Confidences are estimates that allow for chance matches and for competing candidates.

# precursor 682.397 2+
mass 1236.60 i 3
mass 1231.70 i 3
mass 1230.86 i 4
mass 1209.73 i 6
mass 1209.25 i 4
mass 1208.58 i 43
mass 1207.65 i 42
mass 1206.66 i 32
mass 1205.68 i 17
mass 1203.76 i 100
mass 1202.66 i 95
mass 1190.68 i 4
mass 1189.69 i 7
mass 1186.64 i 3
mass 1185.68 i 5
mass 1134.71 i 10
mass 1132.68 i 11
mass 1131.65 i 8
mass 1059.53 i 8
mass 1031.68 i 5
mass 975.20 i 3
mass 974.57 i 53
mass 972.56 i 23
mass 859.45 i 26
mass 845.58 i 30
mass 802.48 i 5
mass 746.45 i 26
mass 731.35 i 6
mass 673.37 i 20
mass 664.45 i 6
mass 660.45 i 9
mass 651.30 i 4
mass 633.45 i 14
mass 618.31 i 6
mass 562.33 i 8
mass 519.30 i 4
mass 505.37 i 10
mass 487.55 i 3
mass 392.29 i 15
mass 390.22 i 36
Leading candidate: (tmtpro)-SLGALVEGTGR (very strong)
Elemental formula: C52[13C]7H103N15[15N]2O19; Calculated monoisotopic mass: 1362.7792 Da; Bonds covered: 10 of 10; Protein: Retinol-binding protein 3 (Rbp3, P49194); Measured neutral mass: 1362.779 Da; Residues the ladder does not order: none
Identified fragments: y4 (390.22) | y5 (519.30) | y6 (618.31) | y7 (731.35) | y8 (802.48) | y9 (859.45) | y10 (972.56) | b1 (392.29) | b2 (505.37) | b3 (562.33) | b4 (633.45) | b5 (746.45) | b6 (845.58) | b7 (974.57) | b8 (1031.68) | b9 (1132.68) | b10 (1189.69) | precursor-H2O^2 (673.37) | b10 iso1 (1190.68)

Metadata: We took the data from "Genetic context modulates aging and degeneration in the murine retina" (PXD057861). organism=Mus musculus. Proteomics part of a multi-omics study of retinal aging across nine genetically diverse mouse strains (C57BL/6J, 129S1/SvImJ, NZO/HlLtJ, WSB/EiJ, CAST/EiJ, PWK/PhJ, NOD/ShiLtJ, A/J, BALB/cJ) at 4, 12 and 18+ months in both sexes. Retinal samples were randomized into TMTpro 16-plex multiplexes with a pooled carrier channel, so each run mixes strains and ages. Sample conditions: material: retina; mixed conditions: nine mouse strains at 4, 12 and 18 months, both sexes, plus pooled carrier channel. Peptides were generated by digestion with trypsin. Spectra were acquired by CID fragmentation; the instrument was Orbitrap Eclipse. Fragment tolerance: 0.5 m/z.